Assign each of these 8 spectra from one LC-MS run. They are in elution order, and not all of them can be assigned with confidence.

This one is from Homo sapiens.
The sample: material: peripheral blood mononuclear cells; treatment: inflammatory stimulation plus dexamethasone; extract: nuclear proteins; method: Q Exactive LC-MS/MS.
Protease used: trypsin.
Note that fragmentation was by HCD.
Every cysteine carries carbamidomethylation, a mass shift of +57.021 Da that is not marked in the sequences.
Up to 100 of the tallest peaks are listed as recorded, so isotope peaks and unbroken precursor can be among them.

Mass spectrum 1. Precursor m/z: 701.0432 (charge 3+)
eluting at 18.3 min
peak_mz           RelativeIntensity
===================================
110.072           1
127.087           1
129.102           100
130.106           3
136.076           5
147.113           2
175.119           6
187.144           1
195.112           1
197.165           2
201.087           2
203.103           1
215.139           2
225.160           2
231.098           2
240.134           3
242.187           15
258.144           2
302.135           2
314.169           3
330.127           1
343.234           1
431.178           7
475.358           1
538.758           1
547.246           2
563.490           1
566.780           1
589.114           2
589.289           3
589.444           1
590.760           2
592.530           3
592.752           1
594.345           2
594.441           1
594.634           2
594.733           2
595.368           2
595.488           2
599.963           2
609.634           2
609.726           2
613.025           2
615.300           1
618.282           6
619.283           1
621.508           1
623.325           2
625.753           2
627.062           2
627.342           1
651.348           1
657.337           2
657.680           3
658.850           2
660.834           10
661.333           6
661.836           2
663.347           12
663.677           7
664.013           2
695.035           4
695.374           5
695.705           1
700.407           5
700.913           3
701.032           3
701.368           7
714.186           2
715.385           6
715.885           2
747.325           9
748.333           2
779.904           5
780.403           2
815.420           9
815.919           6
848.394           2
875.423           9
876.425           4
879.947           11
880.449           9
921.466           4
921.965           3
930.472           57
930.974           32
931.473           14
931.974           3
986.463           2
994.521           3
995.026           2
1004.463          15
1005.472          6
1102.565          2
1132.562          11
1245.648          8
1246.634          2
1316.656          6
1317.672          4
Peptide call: LKTEAEIALKEKEAENER
Match confidence: almost certain
Could also be: nothing close
Fragment ions: 175.119 y1, 201.087 internal-EA, 203.103 internal-TE-CO, 225.160 b2-NH3, 231.098 internal-TE, 240.134 internal-KE-H2O, 242.187 b2, 258.144 internal-KE, 302.135 internal-TEA, 314.169 internal-AEI, 330.127 internal-EAE, 343.234 b3, 431.178 internal-TEAE, 547.246 y4, 566.780 y9 2+, 618.282 y5, 619.283 y5 iso1, 623.325 y10 2+, 658.850 y11 2+, 663.347 y17 3+, 663.677 y17 3+ iso1, 664.013 y17 3+ iso2, 695.035 precursor-H2O 3+, 695.374 precursor-H2O 3+ iso1, 695.705 precursor-H2O 3+ iso2, 715.385 y12 2+, 715.885 y12 2+ iso1, 747.325 y6, 748.333 y6 iso1, 779.904 y13 2+, 780.403 y13 2+ iso1, 815.420 y14 2+, 815.919 y14 2+ iso1, 875.423 y7, 876.425 y7 iso1, 879.947 y15 2+, 880.449 y15 2+ iso1, 921.466 y16-H2O 2+, 921.965 y16-H2O 2+ iso1, 930.472 y16 2+, 930.974 y16 2+ iso1, 931.473 y16 2+ iso2, 931.974 y16 2+ iso3, 986.463 y8-H2O, 994.521 y17 2+, 995.026 y17 2+ iso1, 1004.463 y8, 1005.472 y8 iso1, 1132.562 y9, 1245.648 y10

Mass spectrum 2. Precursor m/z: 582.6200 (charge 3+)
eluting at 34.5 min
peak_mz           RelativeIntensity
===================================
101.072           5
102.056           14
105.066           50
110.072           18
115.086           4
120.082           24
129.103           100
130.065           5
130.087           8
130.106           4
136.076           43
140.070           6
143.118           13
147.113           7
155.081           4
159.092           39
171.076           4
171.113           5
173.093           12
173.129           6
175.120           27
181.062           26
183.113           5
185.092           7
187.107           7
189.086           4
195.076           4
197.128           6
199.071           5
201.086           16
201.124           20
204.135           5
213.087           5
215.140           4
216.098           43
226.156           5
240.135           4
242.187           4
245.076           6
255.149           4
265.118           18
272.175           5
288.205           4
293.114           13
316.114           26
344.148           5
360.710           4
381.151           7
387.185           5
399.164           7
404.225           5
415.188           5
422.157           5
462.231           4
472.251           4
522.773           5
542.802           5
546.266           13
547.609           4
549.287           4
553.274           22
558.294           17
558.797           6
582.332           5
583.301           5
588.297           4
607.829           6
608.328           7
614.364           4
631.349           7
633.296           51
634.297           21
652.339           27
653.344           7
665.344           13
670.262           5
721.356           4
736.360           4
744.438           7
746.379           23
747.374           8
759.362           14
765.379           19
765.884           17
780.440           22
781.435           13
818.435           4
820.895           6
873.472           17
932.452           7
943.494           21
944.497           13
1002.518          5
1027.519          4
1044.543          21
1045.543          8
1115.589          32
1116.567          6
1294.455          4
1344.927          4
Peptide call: SQAEDVATYKVNYTR selected as M+1
Match confidence: highly likely
Could also be: nothing close
Fragment ions: 101.072 imm Q, 102.056 imm E, 136.076 imm Y, 175.120 y1, 199.071 b2-NH3, 216.098 b2, 316.114 internal-AED, 387.185 internal-DVAT, 472.251 y7 2+, 522.773 y8 2+, 549.287 y9-H2O 2+, 553.274 y4, 558.294 y9 2+, 558.797 y9 2+ iso1, 607.829 y10 2+, 608.328 y10 2+ iso1, 652.339 y5, 653.344 y5 iso1, 665.344 y11 2+, 721.356 y12-NH3 2+, 765.379 y13 2+, 765.884 y13 2+ iso1, 780.440 y6, 820.895 y14-NH3 2+, 943.494 y7, 944.497 y7 iso1, 1027.519 y8-NH3, 1044.543 y8, 1045.543 y8 iso1, 1115.589 y9

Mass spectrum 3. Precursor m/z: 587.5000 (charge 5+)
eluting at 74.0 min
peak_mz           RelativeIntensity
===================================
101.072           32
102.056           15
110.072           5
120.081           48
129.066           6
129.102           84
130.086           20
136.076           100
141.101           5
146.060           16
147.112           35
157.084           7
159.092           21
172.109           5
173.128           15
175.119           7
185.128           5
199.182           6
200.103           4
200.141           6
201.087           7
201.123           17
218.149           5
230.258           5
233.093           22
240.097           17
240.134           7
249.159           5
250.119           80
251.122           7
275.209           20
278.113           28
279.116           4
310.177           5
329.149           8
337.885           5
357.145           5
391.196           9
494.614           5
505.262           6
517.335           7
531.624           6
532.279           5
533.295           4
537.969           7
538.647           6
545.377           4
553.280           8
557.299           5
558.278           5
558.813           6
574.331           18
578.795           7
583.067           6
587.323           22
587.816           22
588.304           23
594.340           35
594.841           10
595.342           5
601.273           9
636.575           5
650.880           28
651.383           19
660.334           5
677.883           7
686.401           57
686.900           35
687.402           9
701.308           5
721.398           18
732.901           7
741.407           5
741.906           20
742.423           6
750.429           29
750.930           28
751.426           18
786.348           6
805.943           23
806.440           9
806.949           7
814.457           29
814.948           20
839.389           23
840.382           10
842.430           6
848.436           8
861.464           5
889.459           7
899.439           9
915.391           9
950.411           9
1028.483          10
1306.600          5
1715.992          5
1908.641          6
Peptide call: NYLWREEN(+0.98)AEQQALAAKREDLEKK
Match confidence: about even
Could also be: NYLWREENAEQ(+0.98)QALAAKREDLEKK [less likely]
Fragment ions, assuming the first: 101.072 imm Q, 102.056 imm E, 129.102 y1-H2O, 130.086 y1-NH3, 136.076 imm Y, 147.112 y1, 159.092 imm W, 172.109 internal-QA-CO, 185.128 internal-AL, 200.103 internal-QA, 200.141 internal-AK, 201.087 internal-AE, 250.119 a2, 251.122 a2 iso1, 275.209 y2, 278.113 b2, 279.116 b2 iso1, 391.196 b3, 517.335 y4, 558.813 y9 2+, 594.340 y10 2+, 594.841 y10 2+ iso1, 595.342 y10 2+ iso2, 601.273 internal-WREE, 650.880 y11 2+, 651.383 y11 2+ iso1, 677.883 y12-NH3 2+, 686.401 y12 2+, 686.900 y12 2+ iso1, 687.402 y12 2+ iso2, 741.906 y13-NH3 2+, 750.429 y13 2+, 750.930 y13 2+ iso1, 751.426 y13 2+ iso2, 805.943 y14-NH3 2+, 806.440 y14-NH3 2+ iso1, 814.457 y14 2+, 848.436 y21 3+

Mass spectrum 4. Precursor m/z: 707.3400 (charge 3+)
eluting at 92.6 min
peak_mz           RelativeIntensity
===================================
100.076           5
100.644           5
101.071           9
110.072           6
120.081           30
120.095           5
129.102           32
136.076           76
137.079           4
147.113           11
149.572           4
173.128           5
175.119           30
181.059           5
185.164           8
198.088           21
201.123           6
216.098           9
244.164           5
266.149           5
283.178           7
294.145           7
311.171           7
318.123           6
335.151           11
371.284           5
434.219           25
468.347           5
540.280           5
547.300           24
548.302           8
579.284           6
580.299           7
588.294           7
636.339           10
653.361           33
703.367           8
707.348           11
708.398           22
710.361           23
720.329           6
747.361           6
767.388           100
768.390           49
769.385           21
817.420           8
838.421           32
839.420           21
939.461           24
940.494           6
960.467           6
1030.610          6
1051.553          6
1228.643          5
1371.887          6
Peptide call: (+43.01)-M(+15.99)NLTQLYGSNTAGYIVCR
Match confidence: highly likely
Could also be: nothing close
Fragment ions: 101.071 imm Q, 136.076 imm Y, 137.079 imm Y iso1, 175.119 y1, 198.088 internal-NT-H2O, 216.098 internal-NT, 318.123 y2-NH3, 335.151 y2, 434.219 y3, 547.300 y4, 548.302 y4 iso1, 710.361 y5, 767.388 y6, 768.390 y6 iso1, 838.421 y7, 839.420 y7 iso1, 939.461 y8

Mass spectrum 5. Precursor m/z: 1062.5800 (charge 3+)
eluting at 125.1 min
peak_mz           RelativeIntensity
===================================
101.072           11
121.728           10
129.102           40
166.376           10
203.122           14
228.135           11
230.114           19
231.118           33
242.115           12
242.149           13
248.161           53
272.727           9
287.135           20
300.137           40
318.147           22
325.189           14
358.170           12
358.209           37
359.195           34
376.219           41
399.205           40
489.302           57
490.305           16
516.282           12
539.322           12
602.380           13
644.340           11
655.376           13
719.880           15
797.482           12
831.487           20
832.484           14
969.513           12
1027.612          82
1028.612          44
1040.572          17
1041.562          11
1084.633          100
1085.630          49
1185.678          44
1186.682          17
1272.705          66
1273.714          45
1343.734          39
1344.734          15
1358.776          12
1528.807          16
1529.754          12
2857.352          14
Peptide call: VMSVVQTKPVQTSAVTGQASTGPVTQIIQTK selected as M+1
Match confidence: highly likely
Could also be: nothing close
Fragment ions: 101.072 imm Q, 129.102 y1-H2O, 203.122 a2, 228.135 internal-VQ, 230.114 internal-QT, 231.118 b2, 242.149 internal-QI, 248.161 y2, 287.135 internal-TGQ, 300.137 b3-H2O, 318.147 b3, 358.170 internal-TGQA, 358.209 y3-H2O, 359.195 y3-NH3, 376.219 y3, 399.205 b4-H2O, 489.302 y4, 490.305 y4 iso1, 516.282 b5, 602.380 y5, 644.340 b6, 719.880 b14-H2O 2+, 831.487 y7, 832.484 y7 iso1, 1027.612 y9, 1028.612 y9 iso1, 1084.633 y10, 1085.630 y10 iso1, 1185.678 y11, 1186.682 y11 iso1, 1272.705 y12, 1273.714 y12 iso1, 1343.734 y13, 1344.734 y13 iso1, 1528.807 y15

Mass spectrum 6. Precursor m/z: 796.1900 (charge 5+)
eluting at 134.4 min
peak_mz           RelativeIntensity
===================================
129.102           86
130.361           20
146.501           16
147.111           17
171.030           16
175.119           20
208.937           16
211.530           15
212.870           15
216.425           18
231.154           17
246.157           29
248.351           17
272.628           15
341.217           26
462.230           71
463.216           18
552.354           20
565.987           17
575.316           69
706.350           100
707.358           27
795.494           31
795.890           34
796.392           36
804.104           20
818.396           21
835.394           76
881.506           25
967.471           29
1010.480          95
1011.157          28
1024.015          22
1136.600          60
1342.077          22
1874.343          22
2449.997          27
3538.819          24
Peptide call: KLKPGEIDPN(+0.98)PETKPARPDPIDMDEDELEMLSEAR
Match confidence: about even
Could also be: KLKPGEIDPNPETKPARPDPIDMDEDELEMLSEAR selected as M+1 [less likely]
Fragment ions, assuming the first: 175.119 y1, 246.157 y2, 462.230 y4, 575.316 y5, 706.350 y6, 707.358 y6 iso1, 804.104 b22 3+, 835.394 y7, 881.506 b8, 967.471 b26 3+, 1010.480 b27 3+

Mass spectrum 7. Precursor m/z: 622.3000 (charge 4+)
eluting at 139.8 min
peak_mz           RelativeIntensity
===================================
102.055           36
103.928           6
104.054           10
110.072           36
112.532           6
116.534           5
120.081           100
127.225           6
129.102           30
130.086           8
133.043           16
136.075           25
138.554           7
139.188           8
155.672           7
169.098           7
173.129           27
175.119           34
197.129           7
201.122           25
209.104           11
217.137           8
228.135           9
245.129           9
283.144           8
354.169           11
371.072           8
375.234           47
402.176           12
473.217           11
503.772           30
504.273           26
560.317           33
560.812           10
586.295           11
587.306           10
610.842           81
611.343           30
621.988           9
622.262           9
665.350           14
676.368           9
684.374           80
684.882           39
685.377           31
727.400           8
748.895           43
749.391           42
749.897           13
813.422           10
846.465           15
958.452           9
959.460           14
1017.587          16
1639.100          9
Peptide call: TYHALCN(+0.98)EEFTIFNRVDISR
Match confidence: highly likely
Could also be: nothing close
Fragment ions: 102.055 imm E, 110.072 imm H, 120.081 imm F, 133.043 imm C(cam), 136.075 imm Y, 173.129 internal-IS-CO, 175.119 y1, 201.122 internal-IS, 209.104 internal-HA, 375.234 y3, 402.176 b3, 473.217 b4, 503.772 y8 2+, 504.273 y8 2+ iso1, 560.317 y9 2+, 586.295 b5, 610.842 y10 2+, 611.343 y10 2+ iso1, 684.374 y11 2+, 684.882 y11 2+ iso1, 685.377 y11 2+ iso2, 748.895 y12 2+, 749.391 y12 2+ iso1, 749.897 y12 2+ iso2, 813.422 y13 2+

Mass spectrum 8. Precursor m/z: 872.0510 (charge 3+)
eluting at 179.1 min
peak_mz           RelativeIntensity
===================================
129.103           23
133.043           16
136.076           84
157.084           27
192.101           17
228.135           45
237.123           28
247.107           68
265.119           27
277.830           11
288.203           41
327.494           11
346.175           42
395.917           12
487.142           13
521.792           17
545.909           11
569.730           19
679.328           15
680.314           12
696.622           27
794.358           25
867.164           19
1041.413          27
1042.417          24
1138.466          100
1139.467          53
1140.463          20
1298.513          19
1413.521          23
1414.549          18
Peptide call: YTVQFSKFSLDCPSCDMMELR
Match confidence: highly likely
Could also be: nothing close
Fragment ions: 133.043 imm C(cam), 136.076 imm Y, 228.135 internal-VQ, 237.123 a2, 247.107 b2-H2O, 265.119 b2, 288.203 y2, 346.175 b3-H2O, 569.730 y9 2+, 679.328 y5, 794.358 y6, 1041.413 y8, 1042.417 y8 iso1, 1138.466 y9, 1139.467 y9 iso1, 1140.463 y9 iso2, 1298.513 y10, 1413.521 y11